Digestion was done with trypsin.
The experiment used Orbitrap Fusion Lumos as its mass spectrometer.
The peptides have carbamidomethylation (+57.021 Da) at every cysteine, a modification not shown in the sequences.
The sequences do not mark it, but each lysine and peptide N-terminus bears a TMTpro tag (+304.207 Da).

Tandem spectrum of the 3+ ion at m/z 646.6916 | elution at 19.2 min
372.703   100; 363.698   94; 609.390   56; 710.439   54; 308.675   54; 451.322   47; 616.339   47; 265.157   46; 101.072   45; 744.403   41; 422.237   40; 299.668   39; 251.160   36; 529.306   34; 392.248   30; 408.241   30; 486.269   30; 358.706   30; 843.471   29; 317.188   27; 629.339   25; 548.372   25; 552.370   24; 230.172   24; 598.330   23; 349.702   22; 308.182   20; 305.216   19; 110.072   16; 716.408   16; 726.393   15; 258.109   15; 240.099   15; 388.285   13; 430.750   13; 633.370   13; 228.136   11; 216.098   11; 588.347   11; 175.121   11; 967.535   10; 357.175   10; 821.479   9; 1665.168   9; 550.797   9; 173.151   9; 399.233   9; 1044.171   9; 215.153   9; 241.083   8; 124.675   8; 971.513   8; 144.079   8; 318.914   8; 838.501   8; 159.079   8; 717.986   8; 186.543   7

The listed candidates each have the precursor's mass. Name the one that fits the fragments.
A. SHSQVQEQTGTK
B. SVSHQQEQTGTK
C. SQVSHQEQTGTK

A, namely SHSQVQEQTGTK. Matched ions (b and y): 18 for A, 12 for B and 12 for C.

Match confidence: firm, 99%
Annotated peaks: y1 +K at 451.322, y2 +T at 552.370, y3 +G at 609.390, y4 +T at 710.439, y5 +Q at 838.501, y6 +E at 967.535, b1 +S at 392.248, b2 +H at 529.306, b2²⁺ at 265.157, b3 +S at 616.339, b3²⁺ at 308.675, b4 +Q at 744.403, b4²⁺ at 372.703, b5 +V at 843.471, b5²⁺ at 422.237, b6 +Q at 971.513, b6²⁺ at 486.269, b7²⁺ +E at 550.797, y5-NH3 at 821.479, b3-H2O at 598.330, b3-H2O²⁺ at 299.668, b4-H2O at 726.393, b4-H2O²⁺ at 363.698, a3 at 588.347, a4 at 716.408, int. TG at 159.079, int. SQ at 216.098, int. QV at 228.136, int. QE-H2O at 240.099, int. QE at 258.109, int. VQE at 357.175, immonium Q at 101.072, immonium H at 110.072, tag ion at 305.216